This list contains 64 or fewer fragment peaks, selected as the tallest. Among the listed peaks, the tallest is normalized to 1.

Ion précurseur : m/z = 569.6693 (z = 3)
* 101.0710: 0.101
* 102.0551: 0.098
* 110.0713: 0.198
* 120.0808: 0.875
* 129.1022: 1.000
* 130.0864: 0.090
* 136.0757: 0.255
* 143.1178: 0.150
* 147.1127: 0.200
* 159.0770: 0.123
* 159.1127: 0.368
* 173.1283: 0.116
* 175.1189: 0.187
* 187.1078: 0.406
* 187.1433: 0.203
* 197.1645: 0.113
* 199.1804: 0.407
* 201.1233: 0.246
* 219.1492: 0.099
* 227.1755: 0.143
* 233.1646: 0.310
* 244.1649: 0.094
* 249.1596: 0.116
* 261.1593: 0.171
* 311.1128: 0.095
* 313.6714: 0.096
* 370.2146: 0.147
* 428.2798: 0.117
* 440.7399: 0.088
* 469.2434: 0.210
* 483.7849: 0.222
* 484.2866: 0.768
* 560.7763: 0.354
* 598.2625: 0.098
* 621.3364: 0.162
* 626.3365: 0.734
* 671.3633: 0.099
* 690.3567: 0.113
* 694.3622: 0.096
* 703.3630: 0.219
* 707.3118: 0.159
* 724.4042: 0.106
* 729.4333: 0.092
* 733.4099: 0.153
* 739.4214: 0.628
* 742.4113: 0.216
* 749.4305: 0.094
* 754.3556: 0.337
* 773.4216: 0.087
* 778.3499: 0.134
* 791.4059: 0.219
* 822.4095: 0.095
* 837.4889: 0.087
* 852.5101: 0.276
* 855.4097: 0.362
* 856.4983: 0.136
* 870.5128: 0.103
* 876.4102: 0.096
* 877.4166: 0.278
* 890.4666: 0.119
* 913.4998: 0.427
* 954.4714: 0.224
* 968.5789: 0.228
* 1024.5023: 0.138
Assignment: KILADGGSIIIGSHLGR
Probability: 90%
PTMs: none
Chemical formula: C75H131N23O22
Bond coverage: 6 of 16
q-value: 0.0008
Order not fixed by the main ion series: K1-I2, L3-S8, G12-G16
Assignments:
ion	m/z
y6	626.34
y7	739.42
y8	852.51
b10	968.58
b8	742.41
Imm-H	110.07
y1	175.12
y15²⁺	733.41
y7²⁺	370.21
b8-H2O	724.40
y6²⁺	313.67
b15-H2O²⁺	729.43
b9-H2O	837.49

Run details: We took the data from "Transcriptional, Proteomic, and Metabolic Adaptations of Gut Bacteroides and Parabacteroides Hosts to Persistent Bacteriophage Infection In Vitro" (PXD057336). Digestion: trypsin. These are HCD spectra acquired on Orbitrap Exploris 480.